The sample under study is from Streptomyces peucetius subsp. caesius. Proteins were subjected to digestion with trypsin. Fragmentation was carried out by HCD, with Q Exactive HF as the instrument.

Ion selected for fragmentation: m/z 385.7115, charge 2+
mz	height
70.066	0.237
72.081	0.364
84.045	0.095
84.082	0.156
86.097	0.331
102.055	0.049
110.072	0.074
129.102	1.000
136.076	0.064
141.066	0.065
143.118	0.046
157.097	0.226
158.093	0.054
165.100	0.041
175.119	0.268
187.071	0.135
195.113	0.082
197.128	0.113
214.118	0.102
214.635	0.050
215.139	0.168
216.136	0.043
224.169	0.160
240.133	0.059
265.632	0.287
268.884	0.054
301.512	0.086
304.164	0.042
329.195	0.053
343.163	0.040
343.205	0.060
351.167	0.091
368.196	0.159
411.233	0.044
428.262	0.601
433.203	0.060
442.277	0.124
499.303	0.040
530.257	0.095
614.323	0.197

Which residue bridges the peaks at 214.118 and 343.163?
Taking the difference yields 129.045, in agreement with glutamate (E), residue mass 129.043.

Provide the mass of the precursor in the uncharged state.
The neutral mass is 769.408 Da, from (m/z − 1.00728) × 2.

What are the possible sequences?
1) GVGEPGVR, 90%

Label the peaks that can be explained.
70.066: imm(P); 72.081: imm(V); 84.045: imm(E-H2O); 102.055: imm(E); 129.102: a2; 157.097: b2; 158.093: y1-NH3; 175.119: y1; 187.071: GE internal; 214.118: b3; 214.635: y4^2; 343.163: b4; 411.233: y4-NH3; 428.262: y4; 614.323: y6

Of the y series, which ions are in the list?
y1, y4 and y6.

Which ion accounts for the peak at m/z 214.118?
m/z 214.118 is b3: the first 3 residues (GVG), charge 1+.

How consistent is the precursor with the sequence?
Calc. m/z 385.7114, error +0.3 ppm.

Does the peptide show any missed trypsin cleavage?
None.